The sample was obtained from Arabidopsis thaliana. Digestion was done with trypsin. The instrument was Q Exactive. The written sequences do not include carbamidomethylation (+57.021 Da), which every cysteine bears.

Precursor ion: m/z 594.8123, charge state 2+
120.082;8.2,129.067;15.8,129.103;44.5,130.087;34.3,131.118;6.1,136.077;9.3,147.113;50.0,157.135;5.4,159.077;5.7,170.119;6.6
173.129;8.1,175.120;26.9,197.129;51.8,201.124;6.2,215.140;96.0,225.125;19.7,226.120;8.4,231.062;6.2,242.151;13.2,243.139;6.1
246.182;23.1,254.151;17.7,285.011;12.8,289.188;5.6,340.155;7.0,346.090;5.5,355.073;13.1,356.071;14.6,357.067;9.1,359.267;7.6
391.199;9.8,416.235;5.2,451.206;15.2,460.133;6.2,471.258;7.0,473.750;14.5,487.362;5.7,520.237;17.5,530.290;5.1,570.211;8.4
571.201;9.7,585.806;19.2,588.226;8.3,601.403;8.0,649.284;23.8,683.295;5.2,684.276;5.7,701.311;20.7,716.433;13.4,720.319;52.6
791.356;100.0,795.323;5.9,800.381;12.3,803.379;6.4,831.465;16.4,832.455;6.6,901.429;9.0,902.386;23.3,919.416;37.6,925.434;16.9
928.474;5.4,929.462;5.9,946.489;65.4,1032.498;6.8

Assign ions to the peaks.
y1+	147.11
y2+	246.18
y3+	359.27
y4+	487.36
y5+	601.40
y6+	716.43
y7+	831.47
y7++	416.24
y8+	946.49
y8++	473.75
y9++	530.29
y1-H2O+	129.10
y1-NH3+	130.09
y8-H2O+	928.47
y8-NH3+	929.46
b2-H2O+	225.13
b3-H2O+	340.16
b5-H2O+	570.21
b8-H2O+	925.43
a2+	215.14
parent-H2O++	585.81
int DDD	346.09
int DDDN	460.13
int DNKI	471.26

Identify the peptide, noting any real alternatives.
{"EIDDDNKIVK": 0.99}

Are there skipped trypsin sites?
Yes; the enzyme missed 1, after K7.

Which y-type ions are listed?
y1, y2, y3, y4, y5, y6, y7, y8 and y9.